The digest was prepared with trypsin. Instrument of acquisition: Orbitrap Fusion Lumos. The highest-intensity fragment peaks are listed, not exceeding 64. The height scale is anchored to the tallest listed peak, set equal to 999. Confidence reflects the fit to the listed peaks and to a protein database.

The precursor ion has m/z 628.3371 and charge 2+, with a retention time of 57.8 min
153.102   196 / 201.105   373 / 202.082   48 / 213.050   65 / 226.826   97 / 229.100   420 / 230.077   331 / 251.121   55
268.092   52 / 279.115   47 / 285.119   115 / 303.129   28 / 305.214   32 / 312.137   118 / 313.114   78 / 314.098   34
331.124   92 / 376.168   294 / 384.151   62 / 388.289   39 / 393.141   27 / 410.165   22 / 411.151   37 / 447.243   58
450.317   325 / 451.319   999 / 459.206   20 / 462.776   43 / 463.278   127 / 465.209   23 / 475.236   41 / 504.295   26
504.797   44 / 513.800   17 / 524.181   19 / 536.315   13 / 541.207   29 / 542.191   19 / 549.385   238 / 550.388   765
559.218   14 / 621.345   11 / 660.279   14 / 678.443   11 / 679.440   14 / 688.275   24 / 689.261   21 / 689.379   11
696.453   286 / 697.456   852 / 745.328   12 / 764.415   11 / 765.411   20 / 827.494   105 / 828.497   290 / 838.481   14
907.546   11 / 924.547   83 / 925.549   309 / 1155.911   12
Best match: DNTPMFVK[+304.2071]
Confidence: almost certain, 99%
Modifications: a TMTpro tag on K8
Bond coverage: 6 of 7
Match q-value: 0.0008
What each peak is:
451.319  y1
697.456  y3
550.388  y2
229.100  internal PM
201.105  internal PM-CO
230.077  b2
925.549  y5
376.168  internal PMF
828.497  y4
463.278  y5++
331.124  b3
313.114  b3-H2O
213.050  b2-NH3
251.121  internal MF-CO
202.082  a2
279.115  internal MF
504.797  y6-H2O++
475.236  internal PMFV
411.151  b4-NH3
314.098  b3-NH3
305.214  cleaved tag
541.207  b5-H2O
303.129  a3
688.275  b6-H2O
410.165  b4-H2O
689.261  b6-NH3
542.191  b5-NH3
513.800  y6++
559.218  b5